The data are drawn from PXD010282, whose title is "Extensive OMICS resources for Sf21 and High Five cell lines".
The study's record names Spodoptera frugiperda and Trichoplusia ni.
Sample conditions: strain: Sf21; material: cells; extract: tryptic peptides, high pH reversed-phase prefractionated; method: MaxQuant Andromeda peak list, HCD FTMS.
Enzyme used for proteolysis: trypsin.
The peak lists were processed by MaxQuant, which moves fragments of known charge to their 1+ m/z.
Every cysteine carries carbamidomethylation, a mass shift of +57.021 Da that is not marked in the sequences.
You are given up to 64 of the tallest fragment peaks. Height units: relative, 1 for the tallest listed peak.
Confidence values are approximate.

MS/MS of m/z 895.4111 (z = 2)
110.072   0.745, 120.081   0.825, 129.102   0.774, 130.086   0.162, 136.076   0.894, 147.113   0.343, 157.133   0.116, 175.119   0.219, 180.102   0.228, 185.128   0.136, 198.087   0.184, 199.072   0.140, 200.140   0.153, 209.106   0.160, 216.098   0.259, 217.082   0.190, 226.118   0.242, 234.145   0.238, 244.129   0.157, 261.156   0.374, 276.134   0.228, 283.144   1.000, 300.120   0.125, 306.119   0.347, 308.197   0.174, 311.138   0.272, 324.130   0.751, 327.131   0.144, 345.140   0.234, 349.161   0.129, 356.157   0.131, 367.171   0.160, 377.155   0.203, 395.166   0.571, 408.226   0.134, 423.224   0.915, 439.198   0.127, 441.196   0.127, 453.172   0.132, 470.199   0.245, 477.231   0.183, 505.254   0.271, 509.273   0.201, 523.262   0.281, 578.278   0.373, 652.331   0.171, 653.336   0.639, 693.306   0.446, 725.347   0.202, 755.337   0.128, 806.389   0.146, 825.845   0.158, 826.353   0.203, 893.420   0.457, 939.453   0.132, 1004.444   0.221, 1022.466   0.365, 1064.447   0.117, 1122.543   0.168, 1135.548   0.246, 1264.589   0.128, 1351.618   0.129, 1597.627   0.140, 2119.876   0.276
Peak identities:
- 120.081: imm F
- 129.102: y1-H2O
- 130.086: y1-NH3
- 136.076: imm Y
- 147.113: y1
- 234.145: y2
- 283.144: a2
- 311.138: b2
- 327.131: int. QSE-H2O
- 345.140: int. QSE
- 439.198: b3
- 477.231: y4
- 578.278: y5
- 693.306: y6
- 806.389: y7
- 893.420: y8
- 1004.444: y9-H2O
- 1022.466: y9
- 1135.548: y10
- 1264.589: y11
- 1351.618: y12
Possible sequences: {"YFQSEIESIDTNESK": "99%"}
Modifications: none
Matched intensity: 42%
Cleavages seen: 12 of 14
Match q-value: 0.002
Measured neutral mass: 1788.808 Da
Order taken from the database: Y1-F2, N12-E13